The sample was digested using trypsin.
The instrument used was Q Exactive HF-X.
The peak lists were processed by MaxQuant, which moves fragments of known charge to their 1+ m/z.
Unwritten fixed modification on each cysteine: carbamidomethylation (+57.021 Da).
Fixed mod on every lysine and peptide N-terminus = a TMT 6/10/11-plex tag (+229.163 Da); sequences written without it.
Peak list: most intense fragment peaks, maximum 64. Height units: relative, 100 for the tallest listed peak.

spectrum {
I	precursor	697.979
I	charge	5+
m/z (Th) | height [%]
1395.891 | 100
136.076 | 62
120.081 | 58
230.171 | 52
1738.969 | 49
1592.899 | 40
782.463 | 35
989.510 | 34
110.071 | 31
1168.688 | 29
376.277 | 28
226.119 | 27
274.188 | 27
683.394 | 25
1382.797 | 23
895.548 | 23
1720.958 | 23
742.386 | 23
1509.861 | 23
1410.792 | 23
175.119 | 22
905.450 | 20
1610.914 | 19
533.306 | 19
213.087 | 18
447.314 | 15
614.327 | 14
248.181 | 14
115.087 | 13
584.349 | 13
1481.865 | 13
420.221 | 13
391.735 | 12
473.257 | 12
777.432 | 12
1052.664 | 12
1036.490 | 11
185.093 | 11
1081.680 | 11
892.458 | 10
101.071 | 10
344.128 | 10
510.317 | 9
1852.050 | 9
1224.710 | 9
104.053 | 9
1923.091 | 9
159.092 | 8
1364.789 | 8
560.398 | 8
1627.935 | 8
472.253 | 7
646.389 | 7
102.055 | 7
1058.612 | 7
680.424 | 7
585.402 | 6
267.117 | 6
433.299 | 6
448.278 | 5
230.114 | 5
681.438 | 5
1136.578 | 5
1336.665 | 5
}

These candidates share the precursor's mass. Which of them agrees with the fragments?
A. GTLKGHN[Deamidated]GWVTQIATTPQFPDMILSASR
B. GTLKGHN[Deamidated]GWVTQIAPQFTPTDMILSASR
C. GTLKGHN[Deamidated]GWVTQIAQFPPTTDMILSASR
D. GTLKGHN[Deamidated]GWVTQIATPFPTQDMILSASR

Answer A: GTLKGHN[Deamidated]GWVTQIATTPQFPDMILSASR. Looking at matched b and y ions, we get 17 for A, 15 for B, 15 for C and 15 for D.

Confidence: firm
Fragment assignments:
120.081: Imm-F
230.171: intact tag
1738.969: b12
1592.899: b11-H2O
989.510: y9
110.071: Imm-H
1382.797: a9
1720.958: b12-H2O
1509.861: b10
1410.792: b9
175.119: y1
1610.914: b11
533.306: y5
584.349: b7²⁺
1481.865: a10
420.221: y4
777.432: y7
1052.664: b6
892.458: y8
101.071: Imm-Q
344.128: int PDM
1852.050: b13
1224.710: b8
104.053: Imm-M
1923.091: b14
159.092: Imm-W
646.389: y6
1136.578: y10